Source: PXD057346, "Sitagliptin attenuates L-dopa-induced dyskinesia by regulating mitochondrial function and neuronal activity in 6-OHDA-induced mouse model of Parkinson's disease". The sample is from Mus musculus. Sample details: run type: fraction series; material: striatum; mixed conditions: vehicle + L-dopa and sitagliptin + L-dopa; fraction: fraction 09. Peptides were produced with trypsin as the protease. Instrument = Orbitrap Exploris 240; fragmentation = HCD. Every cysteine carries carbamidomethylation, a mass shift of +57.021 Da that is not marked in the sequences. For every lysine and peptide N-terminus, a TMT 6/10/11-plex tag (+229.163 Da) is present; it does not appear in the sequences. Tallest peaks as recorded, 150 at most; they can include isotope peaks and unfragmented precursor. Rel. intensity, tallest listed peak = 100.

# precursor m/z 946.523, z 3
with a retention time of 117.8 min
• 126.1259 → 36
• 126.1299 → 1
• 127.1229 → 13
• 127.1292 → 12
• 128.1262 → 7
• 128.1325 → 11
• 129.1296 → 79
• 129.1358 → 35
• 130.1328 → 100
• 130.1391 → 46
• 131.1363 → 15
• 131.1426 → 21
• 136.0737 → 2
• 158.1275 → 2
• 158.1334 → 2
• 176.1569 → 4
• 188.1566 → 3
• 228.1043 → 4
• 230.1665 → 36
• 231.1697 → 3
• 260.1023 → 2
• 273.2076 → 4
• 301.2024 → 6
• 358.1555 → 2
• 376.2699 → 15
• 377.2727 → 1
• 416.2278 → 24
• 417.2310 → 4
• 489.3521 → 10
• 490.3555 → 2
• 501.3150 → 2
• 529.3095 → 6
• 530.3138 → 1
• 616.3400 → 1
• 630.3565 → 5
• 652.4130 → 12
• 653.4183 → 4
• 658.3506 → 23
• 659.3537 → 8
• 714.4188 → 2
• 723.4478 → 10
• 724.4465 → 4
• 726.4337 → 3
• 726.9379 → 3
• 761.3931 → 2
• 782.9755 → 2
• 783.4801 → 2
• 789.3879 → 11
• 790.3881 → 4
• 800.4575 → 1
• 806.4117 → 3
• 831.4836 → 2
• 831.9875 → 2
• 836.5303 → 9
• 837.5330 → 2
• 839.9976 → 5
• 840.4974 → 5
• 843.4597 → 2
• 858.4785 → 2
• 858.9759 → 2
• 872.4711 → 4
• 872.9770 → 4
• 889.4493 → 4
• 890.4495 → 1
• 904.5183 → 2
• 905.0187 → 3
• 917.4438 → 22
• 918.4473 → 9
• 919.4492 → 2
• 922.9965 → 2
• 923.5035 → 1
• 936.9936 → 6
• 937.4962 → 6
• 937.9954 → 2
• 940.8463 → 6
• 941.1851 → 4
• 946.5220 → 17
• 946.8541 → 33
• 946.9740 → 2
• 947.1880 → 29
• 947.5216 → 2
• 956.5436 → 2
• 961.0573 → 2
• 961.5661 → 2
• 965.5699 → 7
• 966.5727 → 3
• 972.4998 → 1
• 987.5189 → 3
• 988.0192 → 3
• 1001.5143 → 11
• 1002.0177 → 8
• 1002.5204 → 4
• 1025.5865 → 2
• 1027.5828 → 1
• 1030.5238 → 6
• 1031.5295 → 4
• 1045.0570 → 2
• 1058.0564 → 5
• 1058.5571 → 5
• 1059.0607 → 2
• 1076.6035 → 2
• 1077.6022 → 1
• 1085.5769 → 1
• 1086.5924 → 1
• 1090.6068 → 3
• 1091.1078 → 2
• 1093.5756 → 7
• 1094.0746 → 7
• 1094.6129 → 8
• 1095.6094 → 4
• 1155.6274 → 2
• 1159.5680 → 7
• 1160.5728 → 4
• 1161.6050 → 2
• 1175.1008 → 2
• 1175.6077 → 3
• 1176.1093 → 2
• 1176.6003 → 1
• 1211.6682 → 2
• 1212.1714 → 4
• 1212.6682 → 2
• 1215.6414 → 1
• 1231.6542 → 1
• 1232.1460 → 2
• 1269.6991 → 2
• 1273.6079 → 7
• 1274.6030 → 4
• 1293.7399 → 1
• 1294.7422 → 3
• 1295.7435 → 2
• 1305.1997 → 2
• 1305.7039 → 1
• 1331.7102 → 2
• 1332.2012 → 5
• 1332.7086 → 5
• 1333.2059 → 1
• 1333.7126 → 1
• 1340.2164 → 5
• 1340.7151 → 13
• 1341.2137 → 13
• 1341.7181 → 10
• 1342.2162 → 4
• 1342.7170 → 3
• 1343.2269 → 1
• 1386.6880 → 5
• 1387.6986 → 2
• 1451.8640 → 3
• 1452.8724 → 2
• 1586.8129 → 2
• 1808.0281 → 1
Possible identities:
1) ADLEMQIENLKEELAYLK (near certain, 99%)
Modifications: only the fixed ones | Molecular formula: C119[13C]12H216N25[15N]3O38S | Matched intensity: 87% | Backbone bonds with an ion: 17 of 17 | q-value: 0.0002 | Neutral mass: 2836.547 Da | Residues whose order the peaks leave open: none
Fragment matches:
130.1328 → tag reporter
129.1296 → tag reporter
130.1391 → tag reporter
230.1665 → whole tag
126.1259 → tag reporter
129.1358 → tag reporter
946.8541 → precursor 3+ M+1
947.1880 → precursor 3+ M+2
416.2278 → b2
658.3506 → b4
917.4438 → b6
131.1426 → tag reporter
946.5220 → precursor 3+
376.2699 → y1
131.1363 → tag reporter
127.1229 → tag reporter
652.4130 → y3
127.1292 → tag reporter
789.3879 → b5
128.1325 → tag reporter
1001.5143 → b13 2+
489.3521 → y2
723.4478 → y4
836.5303 → y5
918.4473 → b6 M+1
1094.6129 → y7
1002.0177 → b13 2+ M+1
659.3537 → b4 M+1
1093.5756 → b15 2+
965.5699 → y6
1159.5680 → b8
1094.0746 → b15 2+ M+1
128.1262 → tag reporter
1273.6079 → b9
529.3095 → b3
937.4962 → b12 2+ M+1
301.2024 → b1
1030.5238 → b7
936.9936 → b12 2+
940.8463 → precursor-NH3 3+
1058.5571 → b14 2+ M+1
839.9976 → y10 2+
1058.0564 → b14 2+
630.3565 → a4
840.4974 → y10 2+ M+1
1386.6880 → b10
653.4183 → y3 M+1
1002.5204 → b13 2+ M+2
724.4465 → y4 M+1
1031.5295 → b7 M+1
872.9770 → b11 2+ M+1
889.4493 → a6
941.1851 → precursor-NH3 3+ M+1
1160.5728 → b8 M+1
790.3881 → b5 M+1
1274.6030 → b9 M+1
273.2076 → a1
872.4711 → b11 2+
1095.6094 → y7 M+1
417.2310 → b2 M+1
1212.1714 → y16 2+ M+1
231.1697 → whole tag M+1
726.4337 → y8 2+
726.9379 → y8 2+ M+1
1175.6077 → b16 2+ M+1
1090.6068 → y14 2+
1451.8640 → y8
966.5727 → y6 M+1
905.0187 → y11 2+ M+1
947.5216 → precursor 3+ M+3
501.3150 → a3
1059.0607 → b14 2+ M+2
961.0573 → y12 2+
761.3931 → a5
1091.1078 → y14 2+ M+1
1387.6986 → b10 M+1
904.5183 → y11 2+
837.5330 → y5 M+1
1176.1093 → b16 2+ M+2
136.0737 → Imm-Y
490.3555 → y2 M+1
1452.8724 → y8 M+1
831.4836 → y10-NH3 2+
937.9954 → b12 2+ M+2
782.9755 → y9 2+
260.1023 → int. MQ
919.4492 → b6 M+2
1175.1008 → b16 2+
831.9875 → y10-NH3 2+ M+1
1076.6035 → y7-H2O
783.4801 → y9 2+ M+1
1232.1460 → b17 2+ M+1
1211.6682 → y16 2+
961.5661 → y12 2+ M+1
1212.6682 → y16 2+ M+2
358.1555 → int. DLE
714.4188 → int. ENLK
1077.6022 → y7-H2O M+1
126.1299 → tag reporter
530.3138 → b3 M+1
616.3400 → int. KEE
377.2727 → y1 M+1
1808.0281 → y11
890.4495 → a6 M+1
1231.6542 → b17 2+